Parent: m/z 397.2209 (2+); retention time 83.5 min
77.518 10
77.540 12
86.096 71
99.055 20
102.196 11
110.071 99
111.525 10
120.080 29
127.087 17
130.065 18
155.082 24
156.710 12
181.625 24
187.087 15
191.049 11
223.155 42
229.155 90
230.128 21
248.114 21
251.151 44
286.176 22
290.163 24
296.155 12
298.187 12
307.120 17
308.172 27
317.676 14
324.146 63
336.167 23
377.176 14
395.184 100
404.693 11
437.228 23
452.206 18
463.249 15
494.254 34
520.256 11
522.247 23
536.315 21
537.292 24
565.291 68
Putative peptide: AWHIGPL (high)
Intensity explained: 68%; Precursor neutral mass: 792.427 Da; Residues the ladder does not order: A1-W2, P6-L7
Peaks accounted for:
- 86.10: L/I immonium
- 110.07: H immonium
- 127.09: int. GP-CO
- 155.08: int. GP
- 223.16: int. HI-CO
- 229.16: y2
- 230.13: a2
- 251.15: int. HI
- 286.18: y3
- 308.17: int. HIG
- 324.15: int. WH
- 377.18: b3-H2O
- 395.18: b3
- 437.23: int. WHI
- 494.25: int. WHIG
- 536.32: y5
- 537.29: a5
- 565.29: b5

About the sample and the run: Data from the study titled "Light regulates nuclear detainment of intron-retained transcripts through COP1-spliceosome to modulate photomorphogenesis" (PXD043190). In terms of species, the sample is from Arabidopsis thaliana. The sample: genotype: DCS1 overexpression (YFP tag); treatment: immunoprecipitation bait DCS1 (YFP tag). The proteins were cleaved with trypsin. The instrument in this experiment was Orbitrap Fusion; ions were fragmented by HCD.